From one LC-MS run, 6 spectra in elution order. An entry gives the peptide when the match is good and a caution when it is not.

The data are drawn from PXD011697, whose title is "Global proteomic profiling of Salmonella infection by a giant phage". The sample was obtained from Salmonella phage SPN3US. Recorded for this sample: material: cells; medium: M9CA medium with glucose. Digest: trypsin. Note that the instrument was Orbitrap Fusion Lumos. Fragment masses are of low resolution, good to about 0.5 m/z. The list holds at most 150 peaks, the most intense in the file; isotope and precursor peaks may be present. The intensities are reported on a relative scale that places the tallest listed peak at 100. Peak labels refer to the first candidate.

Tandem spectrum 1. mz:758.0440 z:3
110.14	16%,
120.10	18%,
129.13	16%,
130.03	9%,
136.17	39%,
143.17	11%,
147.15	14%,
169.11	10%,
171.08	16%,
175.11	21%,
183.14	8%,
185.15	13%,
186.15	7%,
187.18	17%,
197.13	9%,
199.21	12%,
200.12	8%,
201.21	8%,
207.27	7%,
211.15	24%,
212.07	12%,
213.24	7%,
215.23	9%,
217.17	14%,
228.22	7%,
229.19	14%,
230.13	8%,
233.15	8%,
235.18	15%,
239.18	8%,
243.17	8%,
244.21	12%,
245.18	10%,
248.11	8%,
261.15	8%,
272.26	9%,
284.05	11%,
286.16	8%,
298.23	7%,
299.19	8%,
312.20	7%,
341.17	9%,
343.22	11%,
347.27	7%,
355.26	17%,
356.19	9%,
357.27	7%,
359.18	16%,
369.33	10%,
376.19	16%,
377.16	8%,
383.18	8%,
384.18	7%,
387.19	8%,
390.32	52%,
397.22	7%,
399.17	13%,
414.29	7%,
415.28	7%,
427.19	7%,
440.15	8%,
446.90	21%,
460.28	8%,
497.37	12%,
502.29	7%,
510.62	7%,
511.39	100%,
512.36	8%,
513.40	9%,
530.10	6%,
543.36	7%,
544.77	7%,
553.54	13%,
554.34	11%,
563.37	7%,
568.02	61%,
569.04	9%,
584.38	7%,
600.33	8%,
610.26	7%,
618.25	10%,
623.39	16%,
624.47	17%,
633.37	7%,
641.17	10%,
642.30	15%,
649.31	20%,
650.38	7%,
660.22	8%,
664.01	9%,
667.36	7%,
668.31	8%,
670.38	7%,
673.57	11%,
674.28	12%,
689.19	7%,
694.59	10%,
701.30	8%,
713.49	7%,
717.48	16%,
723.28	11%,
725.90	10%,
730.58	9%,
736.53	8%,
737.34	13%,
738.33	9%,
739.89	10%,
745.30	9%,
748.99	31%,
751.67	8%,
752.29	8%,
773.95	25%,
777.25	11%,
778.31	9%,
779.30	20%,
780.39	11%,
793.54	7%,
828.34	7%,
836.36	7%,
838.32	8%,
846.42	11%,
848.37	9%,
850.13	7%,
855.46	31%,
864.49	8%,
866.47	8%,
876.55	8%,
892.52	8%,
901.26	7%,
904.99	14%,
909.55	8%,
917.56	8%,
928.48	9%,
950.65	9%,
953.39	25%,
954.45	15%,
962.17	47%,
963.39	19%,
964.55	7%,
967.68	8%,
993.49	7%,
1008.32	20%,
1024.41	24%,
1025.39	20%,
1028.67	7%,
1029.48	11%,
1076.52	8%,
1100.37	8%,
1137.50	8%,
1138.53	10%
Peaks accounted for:
- 175.11: y1+ +R
- 272.26: y2+ +P
- 359.18: y3+ +S
- 460.28: y4+ +T
- 623.39: y5+ +Y
- 1138.53: y10+
- 642.30: b5+
- 779.30: b6+ +H
- 390.32: b6++
- 892.52: b7+ +I
- 446.90: b7++
- 511.39: b8++ +E
- 568.02: b9++ +L
- 228.22: a2+
- 513.40: y9++ or b4+
- 110.14: imm. H
- 136.17: imm. Y
- 780.39: b6+ isotope
Rank 1: VRQEEHIELIASEN[+0.9840]YTSPR
Confidence: tentative, 40%
Alternative assignments: VRQEEHIELIASENYTSPR selected as M+1, doubtful, 5%; something unlisted, tentative, 55%

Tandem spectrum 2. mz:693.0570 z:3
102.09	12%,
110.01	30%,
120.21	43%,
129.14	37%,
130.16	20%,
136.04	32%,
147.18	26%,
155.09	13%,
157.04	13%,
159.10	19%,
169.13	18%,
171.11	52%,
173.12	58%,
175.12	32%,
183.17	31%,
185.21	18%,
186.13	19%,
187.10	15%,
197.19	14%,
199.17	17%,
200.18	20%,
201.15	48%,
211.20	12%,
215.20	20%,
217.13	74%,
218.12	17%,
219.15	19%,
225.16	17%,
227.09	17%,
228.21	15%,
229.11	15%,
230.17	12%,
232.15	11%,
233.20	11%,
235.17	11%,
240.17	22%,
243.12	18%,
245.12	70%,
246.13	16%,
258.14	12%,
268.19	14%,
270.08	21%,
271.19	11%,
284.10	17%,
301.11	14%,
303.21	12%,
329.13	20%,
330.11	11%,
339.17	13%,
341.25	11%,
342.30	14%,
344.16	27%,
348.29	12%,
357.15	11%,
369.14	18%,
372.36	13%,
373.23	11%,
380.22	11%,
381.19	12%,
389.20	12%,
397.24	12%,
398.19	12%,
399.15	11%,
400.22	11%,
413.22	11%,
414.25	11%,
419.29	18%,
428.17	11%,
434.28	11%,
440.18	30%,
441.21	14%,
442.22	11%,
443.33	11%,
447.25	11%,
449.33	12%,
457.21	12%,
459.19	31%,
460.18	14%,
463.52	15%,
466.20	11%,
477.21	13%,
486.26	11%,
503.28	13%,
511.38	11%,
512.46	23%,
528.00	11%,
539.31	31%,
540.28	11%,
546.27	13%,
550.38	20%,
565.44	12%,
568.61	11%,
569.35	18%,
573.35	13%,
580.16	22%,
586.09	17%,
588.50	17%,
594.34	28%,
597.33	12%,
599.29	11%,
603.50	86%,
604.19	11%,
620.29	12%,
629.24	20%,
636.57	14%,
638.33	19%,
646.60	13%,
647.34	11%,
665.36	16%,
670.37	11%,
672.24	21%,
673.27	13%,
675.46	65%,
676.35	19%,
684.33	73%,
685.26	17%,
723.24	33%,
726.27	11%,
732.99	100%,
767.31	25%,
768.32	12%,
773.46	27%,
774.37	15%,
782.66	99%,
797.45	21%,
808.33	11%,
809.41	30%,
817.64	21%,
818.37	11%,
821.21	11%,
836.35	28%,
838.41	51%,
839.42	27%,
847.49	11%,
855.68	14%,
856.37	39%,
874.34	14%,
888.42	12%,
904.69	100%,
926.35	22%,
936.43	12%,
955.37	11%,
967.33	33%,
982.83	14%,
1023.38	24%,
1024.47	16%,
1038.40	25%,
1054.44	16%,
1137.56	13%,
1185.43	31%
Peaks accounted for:
- 175.12: y1+ +R
- 232.15: y2+ +G
- 369.14: y3+ +H
- 440.18: y4+ +A
- 539.31: y5+ +V
- 638.33: y6+ +V
- 838.41: y8+ +AE
- 675.46: y13++
- 732.99: y14++ +D
- 782.66: y15++ +V
- 856.37: y16++ +F
- 904.69: y17++ +P
- 603.50: y17+++
- 982.83: y19++ +GV
- 171.11: b2+ +IG
- 270.08: b3+ +V
- 528.00: b11++
- 110.01: imm. H
- 120.21: imm. F
- 540.28: y5+ isotope
- 839.42: y8+ isotope
Rank 1: IGVPFVDGGVIK[+57.0215]AEVVAHGR
Confidence: fairly confident, 90%
Elemental formula: C94H153N27O26
Precursor mass error: +0.6 ppm
Bond coverage: 15 of 19

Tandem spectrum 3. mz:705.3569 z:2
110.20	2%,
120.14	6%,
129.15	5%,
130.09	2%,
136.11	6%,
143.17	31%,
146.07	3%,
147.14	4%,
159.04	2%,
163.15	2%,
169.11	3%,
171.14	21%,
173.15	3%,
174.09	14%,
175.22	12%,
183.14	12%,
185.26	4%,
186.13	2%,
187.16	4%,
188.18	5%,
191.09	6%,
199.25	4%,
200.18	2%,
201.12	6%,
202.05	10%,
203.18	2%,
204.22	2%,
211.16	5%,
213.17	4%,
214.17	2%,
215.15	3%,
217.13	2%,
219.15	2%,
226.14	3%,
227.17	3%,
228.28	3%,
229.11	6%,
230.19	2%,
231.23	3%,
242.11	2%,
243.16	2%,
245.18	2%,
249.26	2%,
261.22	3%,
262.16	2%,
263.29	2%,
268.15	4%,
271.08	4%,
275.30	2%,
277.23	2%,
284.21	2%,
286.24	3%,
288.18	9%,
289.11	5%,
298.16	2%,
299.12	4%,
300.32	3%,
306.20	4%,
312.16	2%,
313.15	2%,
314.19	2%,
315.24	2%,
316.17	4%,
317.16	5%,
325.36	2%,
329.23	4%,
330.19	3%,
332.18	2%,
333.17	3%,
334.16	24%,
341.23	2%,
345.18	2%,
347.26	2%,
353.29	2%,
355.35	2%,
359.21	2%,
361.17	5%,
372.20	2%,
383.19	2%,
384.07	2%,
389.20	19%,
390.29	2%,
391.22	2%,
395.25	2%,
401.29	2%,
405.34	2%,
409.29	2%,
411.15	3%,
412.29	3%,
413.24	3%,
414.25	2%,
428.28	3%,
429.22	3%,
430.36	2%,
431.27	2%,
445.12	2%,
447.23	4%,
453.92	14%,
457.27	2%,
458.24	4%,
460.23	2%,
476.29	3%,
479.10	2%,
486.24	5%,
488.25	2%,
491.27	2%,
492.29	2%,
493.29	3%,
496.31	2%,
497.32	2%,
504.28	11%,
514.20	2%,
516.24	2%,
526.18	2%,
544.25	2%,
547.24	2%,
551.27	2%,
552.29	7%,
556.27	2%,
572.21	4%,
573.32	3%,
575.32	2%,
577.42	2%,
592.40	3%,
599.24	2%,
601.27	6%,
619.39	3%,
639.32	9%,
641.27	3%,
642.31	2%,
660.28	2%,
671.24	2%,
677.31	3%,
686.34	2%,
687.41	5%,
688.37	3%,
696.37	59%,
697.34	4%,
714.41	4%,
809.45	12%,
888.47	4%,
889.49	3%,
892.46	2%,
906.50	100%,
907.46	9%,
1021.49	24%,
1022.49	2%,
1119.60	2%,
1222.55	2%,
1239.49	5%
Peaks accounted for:
- 288.18: y2+ +IR
- 552.29: y4+ +YT
- 639.32: y5+ +S
- 809.45: y7+ +IG
- 906.50: y8+ +P
- 453.92: y8++
- 171.14: b2+ +GL
- 504.28: b4+ +W[+31.9898]D
- 601.27: b5+ +P
- 714.41: b6+ +I
- 888.47: y8-H2O+
- 1222.55: y10-NH3+
- 486.24: b4-H2O+
- 143.17: a2+
- 361.17: a3+
- 476.29: a4+
- 389.20: b3+ or y3+
- 1021.49: y9+ or b9+
- 136.11: imm. Y
- 907.46: y8+ isotope
Rank 1: GLW[+31.9898]DPIGSYTIR
Confidence: fairly confident, 90%
Elemental formula: C64H96N16O20
Precursor mass error: +0.4 ppm
Bond coverage: 7 of 11
From protein: DNA-directed RNA polymerase (SPN3US_0034, G5DEC7)
Location: 424-435

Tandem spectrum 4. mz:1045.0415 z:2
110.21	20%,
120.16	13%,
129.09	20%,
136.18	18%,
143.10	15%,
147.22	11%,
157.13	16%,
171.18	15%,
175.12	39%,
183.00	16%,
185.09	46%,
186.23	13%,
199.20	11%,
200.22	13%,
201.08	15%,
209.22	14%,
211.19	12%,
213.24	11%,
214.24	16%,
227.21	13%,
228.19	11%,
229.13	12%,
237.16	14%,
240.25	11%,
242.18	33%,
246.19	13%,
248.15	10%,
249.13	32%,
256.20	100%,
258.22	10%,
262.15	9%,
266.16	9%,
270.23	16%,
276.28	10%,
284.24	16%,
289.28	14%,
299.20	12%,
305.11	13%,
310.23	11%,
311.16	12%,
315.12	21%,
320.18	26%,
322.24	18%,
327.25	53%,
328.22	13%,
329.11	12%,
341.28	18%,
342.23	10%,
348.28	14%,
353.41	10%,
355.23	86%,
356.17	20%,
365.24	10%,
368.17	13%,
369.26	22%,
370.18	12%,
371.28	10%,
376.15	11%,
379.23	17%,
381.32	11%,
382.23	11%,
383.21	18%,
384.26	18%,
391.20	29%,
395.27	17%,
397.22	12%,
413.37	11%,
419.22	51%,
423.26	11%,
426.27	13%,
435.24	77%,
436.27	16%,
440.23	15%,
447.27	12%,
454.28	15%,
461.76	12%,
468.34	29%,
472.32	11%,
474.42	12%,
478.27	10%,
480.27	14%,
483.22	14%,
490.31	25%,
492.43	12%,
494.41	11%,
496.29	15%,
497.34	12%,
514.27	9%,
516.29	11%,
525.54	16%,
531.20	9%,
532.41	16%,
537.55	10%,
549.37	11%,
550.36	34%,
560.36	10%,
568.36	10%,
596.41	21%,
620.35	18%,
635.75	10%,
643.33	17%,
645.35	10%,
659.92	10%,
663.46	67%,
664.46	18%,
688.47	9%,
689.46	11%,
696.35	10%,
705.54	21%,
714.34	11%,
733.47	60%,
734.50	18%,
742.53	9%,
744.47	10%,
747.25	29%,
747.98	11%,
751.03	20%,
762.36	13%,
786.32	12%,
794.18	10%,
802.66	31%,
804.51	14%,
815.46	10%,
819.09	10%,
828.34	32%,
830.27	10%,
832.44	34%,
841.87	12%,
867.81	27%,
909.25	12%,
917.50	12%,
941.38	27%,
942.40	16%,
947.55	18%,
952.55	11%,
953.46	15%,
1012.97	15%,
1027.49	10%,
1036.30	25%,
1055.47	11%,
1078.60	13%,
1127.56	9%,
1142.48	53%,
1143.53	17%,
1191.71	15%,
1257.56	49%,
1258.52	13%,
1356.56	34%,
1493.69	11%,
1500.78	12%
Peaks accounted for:
- 175.12: y1+ +R
- 322.24: y2+ +F
- 435.24: y3+ +L
- 550.36: y4+ +D
- 663.46: y5+ +I
- 941.38: y7+ +YD
- 1055.47: y8+ +N
- 1142.48: y9+ +S
- 1257.56: y10+ +N[+0.9840]
- 1356.56: y11+ +V
- 1493.69: y12+ +H
- 185.09: b2+ +IA
- 256.20: b3+ +A
- 355.23: b4+ +V
- 468.34: b5+ +L
- 596.41: b6+ +Q
- 733.47: b7+ +H
- 832.44: b8+ +V
- 947.55: b9+ +N[+0.9840]
- 305.11: y2-NH3+
- 645.35: y5-H2O+
- 815.46: b8-NH3+
- 327.25: a4+
- 568.36: a6+
- 804.51: a8+
- 157.13: a2+ or y1-H2O+
- 1036.30: p-H2O++
- 110.21: imm. H
- 120.16: imm. F
- 136.18: imm. Y
- 356.17: b4+ isotope
- 436.27: y3+ isotope
- 664.46: y5+ isotope
- 734.50: b7+ isotope
- 942.40: y7+ isotope
- 1143.53: y9+ isotope
- 1258.52: y10+ isotope
Rank 1: IAAVLQHVN[+0.9840]SNYDIDLFR
Confidence: fairly confident, 95%
Elemental formula: C94H145N25O29
Precursor mass error: +2.1 ppm
Bond coverage: 15 of 17

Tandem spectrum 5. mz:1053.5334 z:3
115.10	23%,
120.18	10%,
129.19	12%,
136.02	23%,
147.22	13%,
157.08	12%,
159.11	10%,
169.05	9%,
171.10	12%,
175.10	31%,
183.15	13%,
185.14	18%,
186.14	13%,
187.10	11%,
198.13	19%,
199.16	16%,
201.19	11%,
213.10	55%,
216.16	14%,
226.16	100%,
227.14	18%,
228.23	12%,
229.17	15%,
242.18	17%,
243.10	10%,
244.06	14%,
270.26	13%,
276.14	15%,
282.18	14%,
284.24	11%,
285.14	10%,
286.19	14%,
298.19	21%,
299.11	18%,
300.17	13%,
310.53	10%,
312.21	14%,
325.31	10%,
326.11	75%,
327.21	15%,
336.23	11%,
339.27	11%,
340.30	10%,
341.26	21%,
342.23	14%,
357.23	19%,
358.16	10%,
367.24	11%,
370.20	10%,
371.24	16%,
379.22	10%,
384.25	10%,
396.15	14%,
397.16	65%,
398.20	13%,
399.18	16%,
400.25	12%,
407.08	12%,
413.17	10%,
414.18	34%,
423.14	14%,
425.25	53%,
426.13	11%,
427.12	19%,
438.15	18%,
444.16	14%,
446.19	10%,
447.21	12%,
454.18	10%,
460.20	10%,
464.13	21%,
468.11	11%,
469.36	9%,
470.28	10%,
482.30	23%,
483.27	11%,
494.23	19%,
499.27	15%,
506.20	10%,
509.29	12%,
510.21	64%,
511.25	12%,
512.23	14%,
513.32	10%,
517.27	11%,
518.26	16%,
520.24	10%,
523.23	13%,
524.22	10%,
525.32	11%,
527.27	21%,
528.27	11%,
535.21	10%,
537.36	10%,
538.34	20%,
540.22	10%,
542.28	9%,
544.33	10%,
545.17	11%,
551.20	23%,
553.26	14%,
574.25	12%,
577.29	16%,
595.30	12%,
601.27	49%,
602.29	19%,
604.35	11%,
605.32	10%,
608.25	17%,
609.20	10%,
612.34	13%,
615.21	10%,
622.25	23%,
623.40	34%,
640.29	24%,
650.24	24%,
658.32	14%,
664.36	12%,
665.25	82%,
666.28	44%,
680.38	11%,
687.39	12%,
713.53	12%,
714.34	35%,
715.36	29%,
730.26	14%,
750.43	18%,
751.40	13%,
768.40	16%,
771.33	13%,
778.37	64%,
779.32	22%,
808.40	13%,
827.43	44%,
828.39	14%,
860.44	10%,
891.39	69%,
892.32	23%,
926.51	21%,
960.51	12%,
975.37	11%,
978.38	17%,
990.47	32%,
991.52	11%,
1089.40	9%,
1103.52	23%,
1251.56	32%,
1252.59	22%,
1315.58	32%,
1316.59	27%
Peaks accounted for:
- 175.10: y1+ +R
- 276.14: y2+ +T
- 423.14: y3+ +M[+15.9949]
- 494.23: y4+ +A
- 608.25: y5+ +N
- 665.25: y6+ +G
- 778.37: y7+ +I
- 891.39: y8+ +I
- 990.47: y9+ +V
- 1315.58: y12+ +PDL
- 414.18: b4+
- 527.27: b5+ +L
- 640.29: b6+ +I
- 768.40: b7+ +Q
- 157.08: y1-H2O+
- 169.05: b2-NH3+
- 396.15: b4-H2O+
- 397.16: b4-NH3+
- 510.21: b5-NH3+
- 808.40: b8-NH3+
- 1103.52: b10+ or y10+
- 136.02: imm. Y
- 398.20: b4-NH3+ isotope
- 511.25: b5-NH3+ isotope
- 666.28: y6+ isotope
- 779.32: y7+ isotope
- 892.32: y8+ isotope
- 991.52: y9+ isotope
- 1316.59: y12+ isotope
Rank 1: QGIDLIQGYDASQLDPQPDLVIIGNAM[+15.9949]TR selected as M+1
Confidence: confident, 98%
Elemental formula: C136H221N37O47S
Bond coverage: 14 of 28

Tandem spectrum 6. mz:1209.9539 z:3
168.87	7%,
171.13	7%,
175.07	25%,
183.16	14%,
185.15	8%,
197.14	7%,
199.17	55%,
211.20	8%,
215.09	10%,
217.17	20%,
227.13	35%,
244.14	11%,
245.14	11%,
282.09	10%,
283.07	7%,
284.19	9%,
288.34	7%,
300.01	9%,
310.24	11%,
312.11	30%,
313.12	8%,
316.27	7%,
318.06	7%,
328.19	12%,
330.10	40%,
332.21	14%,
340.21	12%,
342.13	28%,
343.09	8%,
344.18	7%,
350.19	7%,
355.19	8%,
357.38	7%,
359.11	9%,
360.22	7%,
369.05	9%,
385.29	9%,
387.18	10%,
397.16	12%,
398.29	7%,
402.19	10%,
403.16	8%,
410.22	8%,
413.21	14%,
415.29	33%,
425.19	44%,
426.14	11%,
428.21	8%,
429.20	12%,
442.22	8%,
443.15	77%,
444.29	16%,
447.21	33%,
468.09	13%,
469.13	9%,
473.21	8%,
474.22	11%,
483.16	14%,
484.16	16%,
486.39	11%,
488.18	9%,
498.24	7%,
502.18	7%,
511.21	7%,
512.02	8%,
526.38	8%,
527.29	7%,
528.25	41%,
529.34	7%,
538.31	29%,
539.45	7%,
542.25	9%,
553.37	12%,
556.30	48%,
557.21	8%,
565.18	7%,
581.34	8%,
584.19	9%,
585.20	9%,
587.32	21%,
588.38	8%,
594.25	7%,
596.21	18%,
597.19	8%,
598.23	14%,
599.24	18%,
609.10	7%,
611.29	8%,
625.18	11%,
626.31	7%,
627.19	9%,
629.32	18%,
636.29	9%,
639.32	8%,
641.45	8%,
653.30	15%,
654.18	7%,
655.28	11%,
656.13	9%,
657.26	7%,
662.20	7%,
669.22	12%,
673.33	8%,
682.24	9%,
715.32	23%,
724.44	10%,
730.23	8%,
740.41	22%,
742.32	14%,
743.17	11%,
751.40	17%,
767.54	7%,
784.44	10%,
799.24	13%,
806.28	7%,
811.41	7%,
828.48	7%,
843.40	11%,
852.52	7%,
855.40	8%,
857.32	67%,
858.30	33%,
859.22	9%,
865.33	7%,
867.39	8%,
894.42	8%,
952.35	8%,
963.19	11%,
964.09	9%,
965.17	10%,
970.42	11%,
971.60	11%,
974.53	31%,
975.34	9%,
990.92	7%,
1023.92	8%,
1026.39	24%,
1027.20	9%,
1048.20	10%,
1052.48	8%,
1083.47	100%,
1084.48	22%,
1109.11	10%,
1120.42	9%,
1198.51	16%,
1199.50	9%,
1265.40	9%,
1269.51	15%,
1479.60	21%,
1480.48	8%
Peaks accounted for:
- 175.07: y1+ +R
- 402.19: y3+ +NL
- 473.21: y4+ +A
- 587.32: y5+ +N
- 715.32: y6+ +Q
- 828.48: y7+ +I
- 1026.39: y9+ +PT
- 1083.47: y10+ +G
- 542.25: y10++
- 1198.51: y11+ +D
- 1269.51: y12+ +A
- 740.41: y14++ +PL
- 852.52: y16++ +SD[+21.9819]
- 974.53: y18++ +PF
- 1023.92: y19++ +V
- 1052.48: y20++ +G
- 1109.11: y21++ +L
- 227.13: b2+ +II
- 342.13: b3+ +D
- 443.15: b4+ +T
- 556.30: b5+ +L
- 784.44: b7+ +ID
- 855.40: b8+ +A
- 963.19: b19++
- 811.41: y7-NH3+
- 425.19: b4-H2O+
- 894.42: b9-H2O+
- 199.17: a2+
- 528.25: a5+
- 426.14: b4-H2O+ isotope
- 444.29: b4+ isotope
- 557.21: b5+ isotope
- 588.38: y5+ isotope
- 1027.20: y9+ isotope
- 1084.48: y10+ isotope
- 1199.50: y11+ isotope
Rank 1: IIDTLIDAGADALELGVPFSDPLADGPTIQNANLR with a sodium ion in place of a proton (+21.982 Da); the site is not settled
Confidence: fairly confident, 90%